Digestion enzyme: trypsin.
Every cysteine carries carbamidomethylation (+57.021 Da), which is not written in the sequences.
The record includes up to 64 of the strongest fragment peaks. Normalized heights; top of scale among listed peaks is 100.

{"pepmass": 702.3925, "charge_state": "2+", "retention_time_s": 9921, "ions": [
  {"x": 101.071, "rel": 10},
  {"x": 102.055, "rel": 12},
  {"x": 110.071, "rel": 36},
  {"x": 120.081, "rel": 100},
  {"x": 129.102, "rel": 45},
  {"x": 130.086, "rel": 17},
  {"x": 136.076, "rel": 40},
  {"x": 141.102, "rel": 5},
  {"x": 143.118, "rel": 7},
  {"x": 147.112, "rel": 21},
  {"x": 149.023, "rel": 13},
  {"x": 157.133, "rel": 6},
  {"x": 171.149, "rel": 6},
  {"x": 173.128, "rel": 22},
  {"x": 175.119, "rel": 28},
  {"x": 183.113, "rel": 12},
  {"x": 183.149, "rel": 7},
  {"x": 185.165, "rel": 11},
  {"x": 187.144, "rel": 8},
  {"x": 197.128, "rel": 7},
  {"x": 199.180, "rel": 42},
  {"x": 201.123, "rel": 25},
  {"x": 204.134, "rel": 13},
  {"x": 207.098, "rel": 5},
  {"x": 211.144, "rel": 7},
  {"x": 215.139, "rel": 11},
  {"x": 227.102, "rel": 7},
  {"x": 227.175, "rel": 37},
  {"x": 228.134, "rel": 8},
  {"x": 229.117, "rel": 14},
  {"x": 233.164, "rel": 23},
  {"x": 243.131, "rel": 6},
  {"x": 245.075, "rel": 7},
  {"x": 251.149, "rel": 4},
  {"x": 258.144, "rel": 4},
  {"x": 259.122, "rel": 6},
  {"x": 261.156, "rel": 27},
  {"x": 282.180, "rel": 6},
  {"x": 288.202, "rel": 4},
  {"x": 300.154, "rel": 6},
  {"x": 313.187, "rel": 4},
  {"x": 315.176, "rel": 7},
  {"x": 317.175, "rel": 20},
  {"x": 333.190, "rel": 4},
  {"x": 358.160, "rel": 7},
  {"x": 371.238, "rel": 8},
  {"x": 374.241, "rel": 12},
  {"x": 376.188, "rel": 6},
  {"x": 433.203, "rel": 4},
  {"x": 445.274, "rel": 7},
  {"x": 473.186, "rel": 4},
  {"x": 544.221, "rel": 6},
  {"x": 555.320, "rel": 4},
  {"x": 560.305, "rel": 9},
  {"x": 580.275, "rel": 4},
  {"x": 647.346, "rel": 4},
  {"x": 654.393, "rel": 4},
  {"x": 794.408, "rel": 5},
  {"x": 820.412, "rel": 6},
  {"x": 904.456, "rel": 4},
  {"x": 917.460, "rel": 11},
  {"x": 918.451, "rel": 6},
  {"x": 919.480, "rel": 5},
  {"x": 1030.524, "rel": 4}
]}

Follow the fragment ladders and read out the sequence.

The precursor ion (m/z 702.3925, charge 2+) has a neutral mass of 1402.770 Da.

y series, read from the C-terminus, beginning at water plus a proton (19.018):
y1 147.112: +128.094 = K
y2 204.134: +57.022 = G
y3 261.156: +57.022 = G
y5 445.274: +184.118 = a gap consistent with A + L/I
y6 560.305: +115.031 = D
y(n) 917.460: +357.155 = residues not identified by this step
Gap between the last y ion and the whole peptide (MH+): 486.32 = residues not identified by this step

b series, read from the N-terminus, starting from a proton (1.007):
b2 227.175: +226.168 = maybe L/I + L/I
b3 374.241: +147.066 = F

b 374.241 plus y 917.460 differs from the neutral mass plus two protons by 113.08 = L/I

Together the steps give <226.168>FL<357.155>D<184.118>GGK, with each open stretch written as its mass. Each L may be isoleucine.

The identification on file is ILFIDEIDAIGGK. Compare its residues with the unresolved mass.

226.168: IL, 226.168 by calculation
357.155: DEI, 357.154 by calculation
184.118: AI, 184.121 by calculation
Whole peptide: calculated 1402.771 Da, measured 1402.770.

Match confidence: firm
Fragment matches: 147.112 y1+ | 204.134 y2+ | 261.156 y3+ | 445.274 y5+ | 560.305 y6+ | 917.460 y9+ | 1030.524 y10+ | 227.175 b2+ | 374.241 b3+ | 129.102 y1-H2O+ | 130.086 y1-NH3+ | 199.180 a2+ | 228.134 int(IGG) | 300.154 int(IDA) | 358.160 int(IDE) | 376.188 int(FID) | 473.186 int(DEID) | 102.055 immonium E | 120.081 immonium F